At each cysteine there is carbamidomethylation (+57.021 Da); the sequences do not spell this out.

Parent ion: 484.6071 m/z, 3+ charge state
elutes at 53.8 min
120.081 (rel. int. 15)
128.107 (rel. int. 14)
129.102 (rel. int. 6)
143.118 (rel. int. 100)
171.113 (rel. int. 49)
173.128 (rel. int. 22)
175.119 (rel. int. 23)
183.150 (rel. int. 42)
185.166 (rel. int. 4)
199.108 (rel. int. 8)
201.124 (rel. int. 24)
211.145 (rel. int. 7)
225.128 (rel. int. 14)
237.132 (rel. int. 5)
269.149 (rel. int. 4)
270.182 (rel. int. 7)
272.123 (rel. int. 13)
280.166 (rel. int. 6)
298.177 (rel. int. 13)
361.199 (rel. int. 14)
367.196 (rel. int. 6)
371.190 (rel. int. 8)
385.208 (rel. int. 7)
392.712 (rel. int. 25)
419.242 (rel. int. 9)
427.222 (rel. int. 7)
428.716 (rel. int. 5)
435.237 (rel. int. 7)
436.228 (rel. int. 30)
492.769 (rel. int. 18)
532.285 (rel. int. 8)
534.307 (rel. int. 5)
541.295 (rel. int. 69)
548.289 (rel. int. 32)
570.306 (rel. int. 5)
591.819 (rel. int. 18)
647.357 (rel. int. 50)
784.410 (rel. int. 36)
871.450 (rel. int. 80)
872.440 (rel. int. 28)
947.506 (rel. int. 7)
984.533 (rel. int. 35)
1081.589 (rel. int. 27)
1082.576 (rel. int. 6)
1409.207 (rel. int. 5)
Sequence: GLVTPLSHVEMIR
ID confidence: 99%
Chemical formula: C64H110N18O18S; Cleavages seen: 10 of 12; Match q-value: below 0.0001; Source protein: Succinylglutamate desuccinylase/Aspartoacylase catalytic domain-containing protein (BruAb1_0312, Q57F72); Protein positions: 259-271; Observed mass: 1450.799 Da
Labelled peaks:
ion	m/z
y1	175.119
y3	419.242
y4	548.289
y5	647.357
y6	784.410
y6^2+	392.712
y7	871.450
y7^2+	436.228
y8	984.533
y8^2+	492.769
y9	1081.589
y9^2+	541.295
y10^2+	591.819
b2	171.113
b3	270.182
y7-H2O^2+	427.222
y9-H2O^2+	532.285
a2	143.118
internal VT-CO	173.128
internal PL-CO	183.150
internal TP	199.108
internal VT	201.124
internal PL	211.145
internal VTP-H2O	280.166
internal VTP	298.177
internal PLSH	435.237
internal PLSHV	534.307

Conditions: The sample was obtained from Brucella abortus. Experimental condition: strain: 104-M; material: cells. The proteins underwent trypsin digestion. The instrument was Q Exactive.